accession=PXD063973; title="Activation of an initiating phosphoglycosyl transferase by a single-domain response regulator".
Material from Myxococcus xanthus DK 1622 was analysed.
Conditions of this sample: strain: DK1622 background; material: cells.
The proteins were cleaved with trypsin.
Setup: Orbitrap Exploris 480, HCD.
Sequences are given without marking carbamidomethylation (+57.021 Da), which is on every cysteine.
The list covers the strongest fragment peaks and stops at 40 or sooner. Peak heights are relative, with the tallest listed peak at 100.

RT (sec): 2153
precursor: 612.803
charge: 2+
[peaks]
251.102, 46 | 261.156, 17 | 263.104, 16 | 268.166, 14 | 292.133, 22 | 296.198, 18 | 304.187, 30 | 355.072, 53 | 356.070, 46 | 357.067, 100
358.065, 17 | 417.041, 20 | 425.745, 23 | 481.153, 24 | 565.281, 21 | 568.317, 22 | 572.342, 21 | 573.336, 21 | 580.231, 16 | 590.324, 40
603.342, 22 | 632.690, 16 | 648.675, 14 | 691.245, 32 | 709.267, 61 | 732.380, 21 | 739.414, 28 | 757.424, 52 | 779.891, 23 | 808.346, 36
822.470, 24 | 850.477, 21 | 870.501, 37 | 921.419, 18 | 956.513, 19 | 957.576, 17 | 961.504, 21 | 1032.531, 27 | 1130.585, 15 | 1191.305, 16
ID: SYDDVEVLTAL
How sure: 0.99
Calculated monoisotopic mass: 1223.5921 Da
Matched intensity: 18%
Cleavages seen: 5 of 10
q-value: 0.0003
Source protein: Cyclic nucleotide-binding domain protein (MXAN_6248, Q1CYZ6)
Protein's organism: Myxococcus xanthus
Precursor neutral mass: 1223.591 Da
Termini: one end was not made by the enzyme
Residues whose order the peaks leave open: S1-Y2, V7-L8, T9-L11
Labelled peaks:
y3+: 304.187
b2+: 251.102
b4+: 481.153
b5+: 580.231
b6+: 709.267
b8+: 921.419